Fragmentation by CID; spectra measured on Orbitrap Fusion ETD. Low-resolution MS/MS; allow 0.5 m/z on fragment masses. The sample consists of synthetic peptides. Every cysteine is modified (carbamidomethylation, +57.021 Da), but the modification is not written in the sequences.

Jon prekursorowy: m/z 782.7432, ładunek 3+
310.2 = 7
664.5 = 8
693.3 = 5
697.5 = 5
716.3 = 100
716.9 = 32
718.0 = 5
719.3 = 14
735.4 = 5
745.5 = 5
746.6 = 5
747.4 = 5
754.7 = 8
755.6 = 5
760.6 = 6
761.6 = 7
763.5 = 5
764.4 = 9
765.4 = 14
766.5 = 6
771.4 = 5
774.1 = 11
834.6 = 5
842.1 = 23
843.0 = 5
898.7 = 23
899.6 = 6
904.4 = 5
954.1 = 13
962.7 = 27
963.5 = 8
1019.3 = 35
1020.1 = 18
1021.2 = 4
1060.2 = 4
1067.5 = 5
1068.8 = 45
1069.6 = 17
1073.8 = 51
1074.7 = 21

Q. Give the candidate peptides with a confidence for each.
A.
1) PLVLQLVNATTEYAEFLHCK: secure

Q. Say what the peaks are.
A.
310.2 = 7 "b3"
664.5 = 8 "b6"
693.3 = 5 "?"
697.5 = 5 "?"
716.3 = 100 "?"
716.9 = 32 "?"
718.0 = 5 "?"
719.3 = 14 "?"
735.4 = 5 "?"
745.5 = 5 "b7-H2O"
746.6 = 5 "?"
747.4 = 5 "?"
754.7 = 8 "?"
755.6 = 5 "?"
760.6 = 6 "?"
761.6 = 7 "?"
763.5 = 5 "b7"
764.4 = 9 "?"
765.4 = 14 "?"
766.5 = 6 "?"
771.4 = 5 "?"
774.1 = 11 "?"
834.6 = 5 "?"
842.1 = 23 "y14 2+"
843.0 = 5 "?"
898.7 = 23 "y15 2+"
899.6 = 6 "?"
904.4 = 5 "y7"
954.1 = 13 "?"
962.7 = 27 "y16 2+"
963.5 = 8 "?"
1019.3 = 35 "y17 2+"
1020.1 = 18 "?"
1021.2 = 4 "?"
1060.2 = 4 "?"
1067.5 = 5 "y8"
1068.8 = 45 "y18 2+"
1069.6 = 17 "?"
1073.8 = 51 "?"
1074.7 = 21 "?"

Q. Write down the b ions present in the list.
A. b3, b6 and b7.

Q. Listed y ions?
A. y7, y8, y14, y15, y16, y17 and y18.